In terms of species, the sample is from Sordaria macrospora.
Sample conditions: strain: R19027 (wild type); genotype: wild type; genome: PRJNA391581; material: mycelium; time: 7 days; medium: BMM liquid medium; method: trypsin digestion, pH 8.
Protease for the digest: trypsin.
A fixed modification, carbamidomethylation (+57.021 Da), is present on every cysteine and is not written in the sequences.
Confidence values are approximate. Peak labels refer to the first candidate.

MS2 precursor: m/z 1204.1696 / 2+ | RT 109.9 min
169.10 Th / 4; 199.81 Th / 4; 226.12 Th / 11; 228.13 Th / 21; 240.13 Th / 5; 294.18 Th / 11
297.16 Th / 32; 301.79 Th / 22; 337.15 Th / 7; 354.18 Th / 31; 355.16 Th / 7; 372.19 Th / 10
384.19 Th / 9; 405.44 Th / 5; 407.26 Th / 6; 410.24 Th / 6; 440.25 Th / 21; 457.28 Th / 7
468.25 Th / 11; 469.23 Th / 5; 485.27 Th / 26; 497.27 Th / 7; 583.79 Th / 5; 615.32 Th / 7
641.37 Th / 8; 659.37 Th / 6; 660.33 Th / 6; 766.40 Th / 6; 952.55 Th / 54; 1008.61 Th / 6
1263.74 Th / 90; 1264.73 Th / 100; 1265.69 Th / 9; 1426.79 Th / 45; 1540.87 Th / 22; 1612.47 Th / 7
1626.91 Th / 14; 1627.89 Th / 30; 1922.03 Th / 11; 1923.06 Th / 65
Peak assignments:
y_2 +FK	294.18
y_3 +I	407.26
y_5 +YA	641.37
y_8 +PTI	952.55
y_11 +PTL	1263.74
y_12 +Y	1426.79
y_14 +SL	1626.91
y_17 +PAQ	1923.06
b_4	372.19
b_5 +L	485.27
b_3-18	240.13
b_4-18	354.18
b_4-17	355.16
b_5-17	468.25
a_5	457.28
PA internal	169.10
LN internal	228.13
PAQ internal	297.16
PAQS internal	384.19
LPAQ internal	410.24
PAQSL internal	497.27
PAQSLY internal	660.33
Plausible peptides: {"GSLNLPAQSLYPTLPTIYAIFK": "90%"}
Molecular formula: C115H179N25O31
Calculated monoisotopic mass: 2406.3199 Da
Mass error: +2.0 ppm
Bonds covered: 9 of 21
From protein: Rhodanese domain-containing protein (SMACR_06896, A0A8S8ZRY5)
Location: 66-87
Precursor neutral mass: 2406.325 Da